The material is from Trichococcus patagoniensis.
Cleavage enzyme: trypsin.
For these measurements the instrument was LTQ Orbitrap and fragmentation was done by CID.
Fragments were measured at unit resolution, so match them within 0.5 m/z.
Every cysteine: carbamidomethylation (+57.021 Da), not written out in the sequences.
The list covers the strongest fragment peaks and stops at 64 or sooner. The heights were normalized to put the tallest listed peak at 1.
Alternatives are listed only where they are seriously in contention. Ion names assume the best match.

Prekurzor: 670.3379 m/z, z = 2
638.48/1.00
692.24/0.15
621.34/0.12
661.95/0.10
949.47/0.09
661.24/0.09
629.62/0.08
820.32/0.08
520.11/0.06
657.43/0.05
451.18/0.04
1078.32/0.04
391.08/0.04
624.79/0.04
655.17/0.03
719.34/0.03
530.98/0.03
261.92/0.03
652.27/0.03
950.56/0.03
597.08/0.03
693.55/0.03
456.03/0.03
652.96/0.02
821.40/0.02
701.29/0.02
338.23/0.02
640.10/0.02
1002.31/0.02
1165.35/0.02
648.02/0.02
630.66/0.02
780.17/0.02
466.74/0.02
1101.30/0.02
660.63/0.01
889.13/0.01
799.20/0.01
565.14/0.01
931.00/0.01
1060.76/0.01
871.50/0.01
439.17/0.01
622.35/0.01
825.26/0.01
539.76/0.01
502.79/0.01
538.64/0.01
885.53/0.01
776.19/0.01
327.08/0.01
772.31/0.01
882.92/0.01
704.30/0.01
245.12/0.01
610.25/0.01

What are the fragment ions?
338.23 (y2), 451.18 (y3), 621.34 (y5), 692.24 (y6), 820.32 (y7), 949.47 (y8), 1078.32 (y9), 597.08 (y10++), 261.92 (b2), 391.08 (b3), 520.11 (b4), 719.34 (b6), 1002.31 (b9), 701.29 (b6-H2O), 661.24 (precursor-H2O++), 622.35 (y5 M+1), 821.40 (y7 M+1), 950.56 (y8 M+1)

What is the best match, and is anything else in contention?
M[Oxidation]NEEKAGLLYR, 0.99

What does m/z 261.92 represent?
m/z 261.92 is due to b2, that is, the first 2 residues (MN), charge 1+.

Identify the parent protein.
Phosphoserine aminotransferase (serC, A0A2T5IN74), residues 264 to 274.

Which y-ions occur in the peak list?
y2, y3, y5, y6, y7, y8, y9 and y10.